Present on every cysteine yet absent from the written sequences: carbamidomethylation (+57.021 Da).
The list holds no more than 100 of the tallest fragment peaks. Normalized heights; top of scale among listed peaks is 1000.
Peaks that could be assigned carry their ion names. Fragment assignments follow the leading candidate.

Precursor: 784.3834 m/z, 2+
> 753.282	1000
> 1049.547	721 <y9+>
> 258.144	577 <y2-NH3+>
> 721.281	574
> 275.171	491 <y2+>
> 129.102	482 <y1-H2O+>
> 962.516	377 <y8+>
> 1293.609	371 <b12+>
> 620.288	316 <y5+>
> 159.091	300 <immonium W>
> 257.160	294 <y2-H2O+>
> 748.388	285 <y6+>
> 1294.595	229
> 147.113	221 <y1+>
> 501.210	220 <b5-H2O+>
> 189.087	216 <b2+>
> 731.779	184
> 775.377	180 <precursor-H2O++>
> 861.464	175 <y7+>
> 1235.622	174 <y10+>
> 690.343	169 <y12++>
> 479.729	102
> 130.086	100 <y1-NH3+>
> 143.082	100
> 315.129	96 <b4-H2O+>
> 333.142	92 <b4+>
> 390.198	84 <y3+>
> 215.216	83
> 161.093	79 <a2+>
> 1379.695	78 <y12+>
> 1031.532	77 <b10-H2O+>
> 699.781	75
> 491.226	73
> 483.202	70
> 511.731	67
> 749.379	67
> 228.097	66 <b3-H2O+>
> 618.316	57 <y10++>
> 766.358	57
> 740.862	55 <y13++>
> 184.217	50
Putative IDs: {"STGSWSTLKTQ[Deamidated]DQK": "98%"}
Mods: deamidation on Q11 | Molecular formula: C66H106N18O26 | Calculated monoisotopic mass: 1566.7526 Da | Error: -0.2 ppm | Backbone bonds with an ion: 11 of 13 | Organism: Homo sapiens | Residues whose order the peaks leave open: G3-S4, T10-Q11

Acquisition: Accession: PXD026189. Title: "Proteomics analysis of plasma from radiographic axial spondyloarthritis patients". Derived from Homo sapiens. Sample conditions: material: depleted plasma; treatment: adalimumab; clinical group: axial spondyloarthritis, non-responder. The digestion used trypsin. These spectra were measured on Q Exactive HF.